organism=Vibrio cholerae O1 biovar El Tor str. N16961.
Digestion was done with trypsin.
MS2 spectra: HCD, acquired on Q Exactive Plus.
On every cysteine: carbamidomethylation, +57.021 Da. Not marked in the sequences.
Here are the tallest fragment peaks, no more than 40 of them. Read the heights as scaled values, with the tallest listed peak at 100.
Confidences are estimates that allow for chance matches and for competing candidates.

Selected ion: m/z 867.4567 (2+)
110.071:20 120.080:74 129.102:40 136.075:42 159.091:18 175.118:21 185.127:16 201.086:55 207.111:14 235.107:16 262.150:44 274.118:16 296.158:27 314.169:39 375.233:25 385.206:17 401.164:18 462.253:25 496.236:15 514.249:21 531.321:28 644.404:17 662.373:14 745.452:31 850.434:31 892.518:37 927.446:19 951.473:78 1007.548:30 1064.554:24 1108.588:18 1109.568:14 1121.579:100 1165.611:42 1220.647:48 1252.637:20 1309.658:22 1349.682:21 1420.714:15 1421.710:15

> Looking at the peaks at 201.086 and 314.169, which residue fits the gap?
Spacing 113.083 -> leucine or isoleucine (L/I), residue mass 113.084.

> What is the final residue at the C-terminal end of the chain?
Lysine, symbol K.

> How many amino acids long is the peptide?
The peptide has 17 residues.

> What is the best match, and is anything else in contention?
EALAEVGITGMTVSEVK, probability 0.99

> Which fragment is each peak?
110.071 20 ?
120.080 74 ?
129.102 40 y1-H2O
136.075 42 ?
159.091 18 ?
175.118 21 ?
185.127 16 internal AL
201.086 55 b2
207.111 14 ?
235.107 16 ?
262.150 44 ?
274.118 16 ?
296.158 27 b3-H2O
314.169 39 b3
375.233 25 ?
385.206 17 b4
401.164 18 ?
462.253 25 y4
496.236 15 b5-H2O
514.249 21 b5
531.321 28 ?
644.404 17 ?
662.373 14 y6
745.452 31 ?
850.434 31 y8
892.518 37 ?
927.446 19 ?
951.473 78 y9
1007.548 30 ?
1064.554 24 y10
1108.588 18 ?
1109.568 14 ?
1121.579 100 y11
1165.611 42 ?
1220.647 48 y12
1252.637 20 ?
1309.658 22 ?
1349.682 21 y13
1420.714 15 y14
1421.710 15 y14 iso1

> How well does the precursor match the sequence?
Against the calculated m/z of 867.4531, the error is +4.1 ppm.

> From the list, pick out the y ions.
y4, y6, y8, y9, y10, y11, y12, y13 and y14.

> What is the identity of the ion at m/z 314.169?
m/z 314.169 is b3: the first 3 residues (EAL), charge 1+.

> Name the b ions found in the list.
b2, b3, b4 and b5.